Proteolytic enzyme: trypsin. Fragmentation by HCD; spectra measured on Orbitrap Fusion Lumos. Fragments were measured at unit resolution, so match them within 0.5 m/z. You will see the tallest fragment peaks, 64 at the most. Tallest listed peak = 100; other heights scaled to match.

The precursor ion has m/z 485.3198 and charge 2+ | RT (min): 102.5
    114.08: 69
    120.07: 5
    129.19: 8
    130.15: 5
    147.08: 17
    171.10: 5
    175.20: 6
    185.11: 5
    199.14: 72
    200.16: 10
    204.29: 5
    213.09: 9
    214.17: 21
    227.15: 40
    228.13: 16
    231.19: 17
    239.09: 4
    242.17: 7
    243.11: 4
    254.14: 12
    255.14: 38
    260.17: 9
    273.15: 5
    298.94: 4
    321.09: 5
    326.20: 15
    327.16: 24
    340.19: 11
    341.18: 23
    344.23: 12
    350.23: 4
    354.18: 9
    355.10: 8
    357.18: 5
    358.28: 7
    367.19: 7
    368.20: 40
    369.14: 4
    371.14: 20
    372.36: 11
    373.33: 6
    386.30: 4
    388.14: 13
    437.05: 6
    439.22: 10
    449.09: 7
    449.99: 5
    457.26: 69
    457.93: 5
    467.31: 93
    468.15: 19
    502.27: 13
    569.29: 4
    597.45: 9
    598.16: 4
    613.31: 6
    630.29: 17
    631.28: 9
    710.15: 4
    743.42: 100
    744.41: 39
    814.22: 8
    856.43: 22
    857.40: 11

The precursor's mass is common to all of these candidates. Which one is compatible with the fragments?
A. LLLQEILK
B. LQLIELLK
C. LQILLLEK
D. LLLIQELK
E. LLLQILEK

(A)
Count the b and y ions that match: 13 for A, 10 for B, 6 for C, 9 for D and 9 for E.

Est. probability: 99%
Interpreted peaks: {"y1": 147.08, "a2": 199.14, "b2": 227.15, "y2-H2O": 242.17, "y2": 260.17, "b3": 340.19, "y4": 502.27, "a5": 569.29, "b5": 597.45, "y5-NH3": 613.31, "y5": 630.29, "y5 M+1": 631.28, "y6": 743.42, "y6 M+1": 744.41, "y7": 856.43, "y7 M+1": 857.40}